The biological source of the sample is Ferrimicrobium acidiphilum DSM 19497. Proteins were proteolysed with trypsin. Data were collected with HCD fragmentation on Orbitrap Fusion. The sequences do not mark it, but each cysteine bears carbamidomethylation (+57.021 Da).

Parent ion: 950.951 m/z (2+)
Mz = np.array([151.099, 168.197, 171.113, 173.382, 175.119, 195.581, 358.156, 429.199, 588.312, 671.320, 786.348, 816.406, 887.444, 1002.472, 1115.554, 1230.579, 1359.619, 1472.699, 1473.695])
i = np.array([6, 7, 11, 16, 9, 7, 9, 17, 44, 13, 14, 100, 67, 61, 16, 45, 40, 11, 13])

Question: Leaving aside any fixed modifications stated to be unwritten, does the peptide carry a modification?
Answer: Nope.

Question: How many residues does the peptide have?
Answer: 17 residues long.

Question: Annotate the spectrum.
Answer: b2 at 171.113 | y1 at 175.119 | b4 at 429.199 | y5 at 588.312 | b6 at 671.320 | b7 at 786.348 | y7 at 816.406 | y8 at 887.444 | y9 at 1002.472 | y10 at 1115.554 | y11 at 1230.579 | y12 at 1359.619 | y13 at 1472.699 | y13 isotope at 1473.695

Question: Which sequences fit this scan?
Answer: AVEELEDLDAPMPTSQR
P(correct): 99%